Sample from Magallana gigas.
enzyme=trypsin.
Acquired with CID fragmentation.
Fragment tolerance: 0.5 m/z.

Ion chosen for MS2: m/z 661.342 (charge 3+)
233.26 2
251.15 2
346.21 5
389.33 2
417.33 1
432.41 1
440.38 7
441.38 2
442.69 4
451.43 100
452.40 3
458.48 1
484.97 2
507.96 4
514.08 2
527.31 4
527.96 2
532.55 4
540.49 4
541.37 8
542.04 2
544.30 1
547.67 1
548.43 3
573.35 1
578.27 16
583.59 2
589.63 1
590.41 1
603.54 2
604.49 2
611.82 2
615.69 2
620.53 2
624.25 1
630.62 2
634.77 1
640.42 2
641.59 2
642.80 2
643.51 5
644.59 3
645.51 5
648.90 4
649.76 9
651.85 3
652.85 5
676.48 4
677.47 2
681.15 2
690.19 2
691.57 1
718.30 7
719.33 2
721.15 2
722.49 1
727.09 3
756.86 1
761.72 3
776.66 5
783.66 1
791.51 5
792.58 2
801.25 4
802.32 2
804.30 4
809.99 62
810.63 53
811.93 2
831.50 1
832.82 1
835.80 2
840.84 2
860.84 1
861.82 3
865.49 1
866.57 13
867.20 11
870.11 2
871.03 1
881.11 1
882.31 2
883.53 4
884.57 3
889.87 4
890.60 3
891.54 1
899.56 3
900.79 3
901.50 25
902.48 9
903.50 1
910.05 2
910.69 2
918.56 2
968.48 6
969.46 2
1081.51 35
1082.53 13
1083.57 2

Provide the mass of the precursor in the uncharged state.
Neutral mass: 1981.004 Da; formula: (m/z − 1.00728) × 3.

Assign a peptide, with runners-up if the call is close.
YSLPYKSEIPQQMNVGK
Certainty: 99%

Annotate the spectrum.
b3-18 (346.21), y8(2+) (451.43), b8(2+) (484.97), b9(2+) (541.37), y5 (548.43), y15(3+) (578.27), y6 (676.48), y6+i (677.47), y7 (804.30), y14(2+) (809.99), y15(2+) (866.57), y8 (901.50), y8+i (902.48), b16(2+) (918.56), b8 (968.48), b8+i (969.46), b9 (1081.51), b9+i (1082.53)

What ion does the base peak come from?
The ion at m/z 451.43 is y8(2+), corresponding to the last 8 residues (PQQMNVGK), charge 2+.

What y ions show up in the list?
y5, y6, y7, y8, y14 and y15.

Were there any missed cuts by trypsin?
1; cleavage was missed after K6.

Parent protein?
Galectin domain-containing protein (A0A8W8I6M7), residues 147 to 163; number of other genes with the same peptide: 3.